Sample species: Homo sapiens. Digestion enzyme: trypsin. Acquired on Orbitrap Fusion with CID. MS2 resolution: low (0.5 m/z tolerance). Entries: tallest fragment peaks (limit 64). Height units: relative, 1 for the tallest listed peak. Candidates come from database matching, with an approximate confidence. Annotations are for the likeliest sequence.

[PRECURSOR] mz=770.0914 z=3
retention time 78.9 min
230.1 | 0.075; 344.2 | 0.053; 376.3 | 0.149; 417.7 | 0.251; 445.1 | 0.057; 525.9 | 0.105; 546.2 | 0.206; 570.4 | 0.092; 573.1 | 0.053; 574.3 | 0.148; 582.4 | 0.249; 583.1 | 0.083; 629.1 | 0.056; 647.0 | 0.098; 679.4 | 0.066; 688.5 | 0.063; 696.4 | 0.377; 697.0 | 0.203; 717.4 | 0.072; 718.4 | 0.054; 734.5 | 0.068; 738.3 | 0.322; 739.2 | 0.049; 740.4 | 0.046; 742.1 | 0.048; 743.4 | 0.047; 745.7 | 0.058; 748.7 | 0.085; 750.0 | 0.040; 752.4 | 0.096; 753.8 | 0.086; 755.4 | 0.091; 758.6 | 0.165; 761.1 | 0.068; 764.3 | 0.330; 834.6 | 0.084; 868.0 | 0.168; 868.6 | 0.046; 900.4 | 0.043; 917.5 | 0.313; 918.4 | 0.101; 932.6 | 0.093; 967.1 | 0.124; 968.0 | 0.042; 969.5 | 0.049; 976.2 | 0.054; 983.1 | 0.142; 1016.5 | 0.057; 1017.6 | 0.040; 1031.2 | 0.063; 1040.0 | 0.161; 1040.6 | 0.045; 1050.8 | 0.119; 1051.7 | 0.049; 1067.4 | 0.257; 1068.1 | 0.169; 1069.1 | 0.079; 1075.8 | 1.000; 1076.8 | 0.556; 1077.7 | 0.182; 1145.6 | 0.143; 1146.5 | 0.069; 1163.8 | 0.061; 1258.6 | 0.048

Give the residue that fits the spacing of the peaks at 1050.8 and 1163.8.
Observed difference: 113.0. Matching residue: leucine or isoleucine (L/I). Residue mass: 113.1.

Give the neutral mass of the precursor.
2307.252 Da, which is the difference m/z − 1.00728 multiplied by 3.

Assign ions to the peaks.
{"b1": 344.2, "y1": 376.3, "y5^2": 525.9, "b3": 574.3, "y6^2": 582.4, "y7^2": 647.0, "y8^2": 696.4, "b11^2": 738.3, "y9^2": 753.8, "prec-H2O^3": 764.3, "y3": 834.6, "y11^2": 868.0, "b6-NH3": 900.4, "b6": 917.5, "b6+i": 918.4, "y12^2": 932.6, "b13^2": 967.1, "y13^2": 983.1, "b7": 1016.5, "b7+i": 1017.6, "y5": 1050.8, "y5+i": 1051.7, "b8": 1145.6, "b8+i": 1146.5, "y6": 1163.8, "b9": 1258.6}

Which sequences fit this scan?
[TMT6plex]-NTENNDVEISETK[TMT6plex]K[TMT6plex] (0.99)

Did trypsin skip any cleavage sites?
No cut occurred after K13, so the count is 1.